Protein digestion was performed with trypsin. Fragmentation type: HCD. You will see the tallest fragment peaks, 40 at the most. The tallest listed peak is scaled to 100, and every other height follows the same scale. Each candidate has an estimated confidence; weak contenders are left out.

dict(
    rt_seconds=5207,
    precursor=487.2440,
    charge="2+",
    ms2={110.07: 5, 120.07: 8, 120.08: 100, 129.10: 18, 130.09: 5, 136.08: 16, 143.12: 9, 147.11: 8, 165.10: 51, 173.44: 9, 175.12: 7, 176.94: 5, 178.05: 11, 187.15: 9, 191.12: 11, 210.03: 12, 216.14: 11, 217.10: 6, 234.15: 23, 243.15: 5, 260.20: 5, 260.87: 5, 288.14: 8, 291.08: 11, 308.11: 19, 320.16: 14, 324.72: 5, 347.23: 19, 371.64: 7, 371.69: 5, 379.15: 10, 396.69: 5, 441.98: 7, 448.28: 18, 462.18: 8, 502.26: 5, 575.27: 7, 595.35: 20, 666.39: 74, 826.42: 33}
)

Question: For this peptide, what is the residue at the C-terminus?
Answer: K = lysine.

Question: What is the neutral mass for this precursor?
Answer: 972.473 Da, the result of (m/z minus 1.00728) times 2.

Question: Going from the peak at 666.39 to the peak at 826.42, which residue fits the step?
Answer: The distance between the peaks is 160.03, which fits the residue mass of cysteine (C) with carbamidomethylation, 160.03.

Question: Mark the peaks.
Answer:
mz,ion
147.11,y1
234.15,y2
347.23,y3
448.28,y4
595.35,y5
666.39,y6
826.42,y7
308.11,b2
379.15,b3
129.10,y1-H2O
130.09,y1-NH3
216.14,y2-H2O
320.16,internal AFT
120.08,F immonium

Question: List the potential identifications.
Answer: FC[Carbamidomethyl]AFTLSK - almost certain

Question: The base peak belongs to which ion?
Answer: Ion: F immonium. m/z: 120.08. Corresponds to the immonium ion of phenylalanine.

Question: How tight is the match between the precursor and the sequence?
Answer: The m/z calculates to 487.2442, so the error is -0.5 ppm.